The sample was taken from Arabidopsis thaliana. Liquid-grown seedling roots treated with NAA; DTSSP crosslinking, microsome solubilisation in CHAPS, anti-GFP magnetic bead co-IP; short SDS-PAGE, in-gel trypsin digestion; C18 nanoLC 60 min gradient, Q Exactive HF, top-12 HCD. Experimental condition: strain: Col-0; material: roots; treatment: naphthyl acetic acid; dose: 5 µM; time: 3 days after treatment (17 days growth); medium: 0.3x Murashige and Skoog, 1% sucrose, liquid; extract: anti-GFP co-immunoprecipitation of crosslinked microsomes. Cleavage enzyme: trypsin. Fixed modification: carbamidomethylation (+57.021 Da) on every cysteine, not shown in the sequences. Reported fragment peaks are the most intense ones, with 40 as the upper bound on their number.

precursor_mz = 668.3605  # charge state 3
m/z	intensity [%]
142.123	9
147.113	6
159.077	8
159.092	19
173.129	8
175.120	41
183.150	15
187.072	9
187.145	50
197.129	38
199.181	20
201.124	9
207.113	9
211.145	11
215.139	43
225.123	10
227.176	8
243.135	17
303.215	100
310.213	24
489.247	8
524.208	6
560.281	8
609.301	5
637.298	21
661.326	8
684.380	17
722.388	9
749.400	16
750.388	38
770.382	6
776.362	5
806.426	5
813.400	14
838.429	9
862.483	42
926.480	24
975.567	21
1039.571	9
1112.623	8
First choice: ITLLEAADHILTM(ox)FDKR
How sure: 90%
Modified residues: oxidation on M13
Molecular formula: C89H147N23O27S
Mass error: +2.0 ppm
Share of listed intensity explained: 70%
Cleavages seen: 7 of 16
Stretches of unproven order: I1-T2, L4-H9, T12-D15
Fragment matches: 175.120 y1, 303.215 y2, 813.400 y6, 926.480 y7, 1039.571 y8, 838.429 y14^2, 215.139 b2, 749.400 y6-CH4SO, 862.483 y7-CH4SO, 975.567 y8-CH4SO, 1112.623 y9-CH4SO, 806.426 y14-CH4SO^2, 197.129 b2-H2O, 310.213 b3-H2O, 187.145 a2, 159.077 int AD-CO, 187.072 int AD, 199.181 int LL-CO, 225.123 int LE-H2O, 227.176 int LL, 243.135 int LE